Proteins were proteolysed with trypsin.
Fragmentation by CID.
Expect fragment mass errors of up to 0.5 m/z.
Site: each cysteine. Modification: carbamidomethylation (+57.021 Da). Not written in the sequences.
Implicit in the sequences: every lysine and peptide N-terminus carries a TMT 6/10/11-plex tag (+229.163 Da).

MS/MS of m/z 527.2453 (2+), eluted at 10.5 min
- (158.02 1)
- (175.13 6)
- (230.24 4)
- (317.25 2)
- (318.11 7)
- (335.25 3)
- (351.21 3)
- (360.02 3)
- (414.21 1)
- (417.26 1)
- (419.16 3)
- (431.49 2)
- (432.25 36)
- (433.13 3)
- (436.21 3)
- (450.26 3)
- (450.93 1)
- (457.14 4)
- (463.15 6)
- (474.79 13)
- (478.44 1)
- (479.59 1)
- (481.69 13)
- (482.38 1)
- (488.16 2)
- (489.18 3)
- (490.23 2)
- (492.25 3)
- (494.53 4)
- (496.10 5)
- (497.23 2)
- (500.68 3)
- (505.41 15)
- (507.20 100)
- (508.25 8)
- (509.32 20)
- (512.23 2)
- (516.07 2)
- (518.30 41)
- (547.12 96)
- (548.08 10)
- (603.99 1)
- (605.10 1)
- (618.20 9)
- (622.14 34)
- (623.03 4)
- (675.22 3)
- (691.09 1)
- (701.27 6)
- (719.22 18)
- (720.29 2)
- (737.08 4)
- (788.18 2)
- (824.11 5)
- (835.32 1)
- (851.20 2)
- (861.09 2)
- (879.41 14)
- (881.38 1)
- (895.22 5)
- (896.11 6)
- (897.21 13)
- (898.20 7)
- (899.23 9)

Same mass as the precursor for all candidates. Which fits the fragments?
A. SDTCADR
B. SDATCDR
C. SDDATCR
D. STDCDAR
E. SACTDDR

(C)
Matching the b and y ions to the spectrum gives 6 for A, 8 for B, 12 for C, 4 for D and 5 for E.

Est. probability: 0.99
Matched peaks:
- 175.13: y1
- 318.11: y2-NH3
- 335.25: y2
- 419.16: y3-NH3
- 432.25: b2
- 433.13: b2 iso1
- 436.21: y3
- 489.18: y4-H2O
- 507.20: y4
- 508.25: y4 iso1
- 518.30: prec-H2O++
- 547.12: b3
- 548.08: b3 iso1
- 618.20: b4
- 622.14: y5
- 623.03: y5 iso1
- 701.27: b5-H2O
- 719.22: b5
- 879.41: b6